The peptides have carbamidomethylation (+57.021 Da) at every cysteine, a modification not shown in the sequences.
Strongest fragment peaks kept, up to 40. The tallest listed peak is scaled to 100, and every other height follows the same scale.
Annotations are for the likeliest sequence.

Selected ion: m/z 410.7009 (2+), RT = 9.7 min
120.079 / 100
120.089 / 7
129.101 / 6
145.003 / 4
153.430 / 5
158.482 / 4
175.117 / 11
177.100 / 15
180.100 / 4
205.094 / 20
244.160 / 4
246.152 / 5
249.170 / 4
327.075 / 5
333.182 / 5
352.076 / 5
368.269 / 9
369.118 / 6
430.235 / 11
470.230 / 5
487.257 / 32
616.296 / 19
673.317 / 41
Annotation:
- y1, 175.117
- y2, 246.152
- y3, 333.182
- y4, 430.235
- y5, 487.257
- y6, 616.296
- y7, 673.317
- b2, 205.094
- y5-17, 470.230
- a2, 177.100
- immonium F, 120.079
Candidate: FGEGPSAR
Confidence in the match: 99%
Elemental formula: C35H53N11O12 | Theoretical neutral mass: 819.3875 Da | Share of listed intensity explained: 81% | Measured neutral mass: 819.387 Da

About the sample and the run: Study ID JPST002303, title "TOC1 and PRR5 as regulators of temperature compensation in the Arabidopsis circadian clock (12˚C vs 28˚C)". In terms of species, the sample is from Arabidopsis thaliana. For digestion, trypsin was used. The spectra come from Orbitrap Exploris 480, and fragmentation was by HCD.